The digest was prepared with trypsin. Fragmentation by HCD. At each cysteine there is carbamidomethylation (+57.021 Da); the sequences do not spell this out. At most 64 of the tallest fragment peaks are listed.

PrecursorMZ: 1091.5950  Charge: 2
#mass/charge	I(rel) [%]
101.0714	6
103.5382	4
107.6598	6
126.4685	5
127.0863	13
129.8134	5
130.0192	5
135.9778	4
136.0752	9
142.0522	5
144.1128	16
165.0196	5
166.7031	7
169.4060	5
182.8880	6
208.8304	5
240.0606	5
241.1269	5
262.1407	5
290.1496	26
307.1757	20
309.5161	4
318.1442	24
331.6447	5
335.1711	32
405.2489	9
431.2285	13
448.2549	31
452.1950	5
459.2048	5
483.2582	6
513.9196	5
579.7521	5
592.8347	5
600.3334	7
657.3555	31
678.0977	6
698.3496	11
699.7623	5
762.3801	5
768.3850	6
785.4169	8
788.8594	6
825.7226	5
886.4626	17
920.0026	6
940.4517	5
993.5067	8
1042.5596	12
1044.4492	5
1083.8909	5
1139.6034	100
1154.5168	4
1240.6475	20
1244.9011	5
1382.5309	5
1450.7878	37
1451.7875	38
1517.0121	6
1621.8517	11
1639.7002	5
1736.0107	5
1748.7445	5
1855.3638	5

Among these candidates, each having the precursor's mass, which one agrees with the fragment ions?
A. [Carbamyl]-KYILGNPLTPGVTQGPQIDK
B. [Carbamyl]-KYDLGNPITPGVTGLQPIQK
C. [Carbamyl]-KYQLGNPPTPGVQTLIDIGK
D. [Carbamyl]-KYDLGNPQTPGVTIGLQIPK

Final answer: A, [Carbamyl]-KYILGNPLTPGVTQGPQIDK. Matched b and y ions: 12 for A, 2 for B, 2 for C and 1 for D.

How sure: 90%
Could also be: K[Carbamyl]YILGNPLTPGVTQGPQIDK, 5%
Annotated peaks, assuming the first: immonium Q (101.0714), immonium Y (136.0752), a1 (144.1128), y2 (262.1407), a2 (307.1757), b2-NH3 (318.1442), b2 (335.1711), b3-NH3 (431.2285), b3 (448.2549), internal PGVTQ (483.2582), y5 (600.3334), y6 (657.3555), y7-NH3 (768.3850), y7 (785.4169), y8 (886.4626), y10 (1042.5596), y11 (1139.6034), y12 (1240.6475), y14 (1450.7878), y14+i (1451.7875), y16 (1621.8517)